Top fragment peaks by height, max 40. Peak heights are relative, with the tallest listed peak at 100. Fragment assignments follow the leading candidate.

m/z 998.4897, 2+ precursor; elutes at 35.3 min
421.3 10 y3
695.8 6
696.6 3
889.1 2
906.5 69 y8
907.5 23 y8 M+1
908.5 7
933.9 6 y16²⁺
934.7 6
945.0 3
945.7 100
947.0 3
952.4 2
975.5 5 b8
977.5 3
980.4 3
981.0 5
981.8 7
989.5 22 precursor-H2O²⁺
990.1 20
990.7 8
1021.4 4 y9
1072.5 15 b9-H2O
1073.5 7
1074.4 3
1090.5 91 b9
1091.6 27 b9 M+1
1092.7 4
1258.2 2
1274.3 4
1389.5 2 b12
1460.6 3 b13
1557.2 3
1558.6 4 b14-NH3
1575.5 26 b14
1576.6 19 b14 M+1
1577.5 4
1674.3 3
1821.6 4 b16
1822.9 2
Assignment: EAIYEVNRDPAMADVFR [high, 99%]
Mass error: +6.4 ppm
Bond coverage: 7 of 16
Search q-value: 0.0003
Residues the ladder does not order: A2-R8, P10-M12, V15-F16

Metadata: The analysed material came from Akkermansia muciniphila ATCC BAA-835. The study asks whether Akkermansia muciniphila can grow on human milk and degrade human milk oligosaccharides using its mucin-degrading enzymes. Label-free proteomics compared cells grown in basal medium with purified mucin (15 h) against cells grown with 10% human milk (48 h), with 4 biological replicates each and each gel lane cut into three slices. Cell pellets lysed in SDS/DTT buffer by sonication; 40 µg protein run on a Bis-Tris gel, each lane cut into 3 slices, in-gel trypsin digestion; nLC-MS/MS on LTQ-Orbitrap XL, MaxQuant label-free quantification. Conditions of this sample: strain: Muc T (ATCC BAA-835); material: cells; genotype: wild type; medium: basal medium with 0.5% purified mucin; time: 15 h. Proteolysis: trypsin. The technique used to fragment the peptides was CID. Fragment m/z values are accurate only to about 0.5.